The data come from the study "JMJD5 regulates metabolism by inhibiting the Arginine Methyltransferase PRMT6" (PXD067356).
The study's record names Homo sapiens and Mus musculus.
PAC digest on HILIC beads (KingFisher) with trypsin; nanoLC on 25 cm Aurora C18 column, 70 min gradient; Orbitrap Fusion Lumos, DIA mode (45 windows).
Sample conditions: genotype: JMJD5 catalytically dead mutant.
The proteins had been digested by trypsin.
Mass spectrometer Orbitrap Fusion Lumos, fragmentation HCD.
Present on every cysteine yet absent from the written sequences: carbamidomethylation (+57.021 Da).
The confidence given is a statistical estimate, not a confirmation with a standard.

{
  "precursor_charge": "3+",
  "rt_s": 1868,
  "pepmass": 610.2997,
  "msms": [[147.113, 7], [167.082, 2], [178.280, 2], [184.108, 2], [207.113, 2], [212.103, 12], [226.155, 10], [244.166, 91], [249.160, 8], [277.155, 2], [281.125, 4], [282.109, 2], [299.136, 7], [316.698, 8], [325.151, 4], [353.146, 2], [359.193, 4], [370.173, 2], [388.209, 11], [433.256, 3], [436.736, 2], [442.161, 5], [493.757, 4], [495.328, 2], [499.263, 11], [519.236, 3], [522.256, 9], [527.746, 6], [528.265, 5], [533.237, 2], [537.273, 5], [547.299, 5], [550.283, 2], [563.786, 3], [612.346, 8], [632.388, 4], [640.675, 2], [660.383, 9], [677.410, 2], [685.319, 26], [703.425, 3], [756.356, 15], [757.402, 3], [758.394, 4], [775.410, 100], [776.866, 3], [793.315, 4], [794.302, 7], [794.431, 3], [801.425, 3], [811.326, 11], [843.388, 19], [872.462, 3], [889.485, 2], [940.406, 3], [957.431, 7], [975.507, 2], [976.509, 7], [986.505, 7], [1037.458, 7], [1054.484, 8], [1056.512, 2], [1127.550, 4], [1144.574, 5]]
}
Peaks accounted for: y1 at 147.113, y2 at 244.166, y3 at 359.193, y4 at 522.256, y5 at 685.319, y6 at 756.356, y7 at 843.388, y8 at 957.431, y9 at 1054.484, y9 2+ at 527.746, y13 2+ at 776.866, b2 at 277.155, b3 at 433.256, b4 at 547.299, b5 at 660.383, b6 at 775.410, b6 2+ at 388.209, b7 at 872.462, b7 2+ at 436.736, b8 at 986.505, b8 2+ at 493.757, b9 2+ at 537.273, b10 at 1144.574, y2-H2O at 226.155, y6-NH3 2+ at 370.173, y8-NH3 at 940.406, y9-NH3 at 1037.458, y9-NH3 2+ at 519.236, b6-H2O at 757.402, b9-NH3 at 1056.512, b9-H2O 2+ at 528.265, b10-NH3 at 1127.550, b10-H2O 2+ at 563.786, a2 at 249.160, a5 at 632.388, internal PN-CO at 184.108, internal PN at 212.103, internal PNS-H2O at 281.125, internal PNS at 299.136, internal YYD at 442.161, internal RNLD at 499.263, internal PNSAY at 533.237
Suggested sequence: YLRNLDPNSAYYDPK
Reliability: 0.99
Calculated monoisotopic mass: 1827.8792 Da
Bonds covered: 13 of 14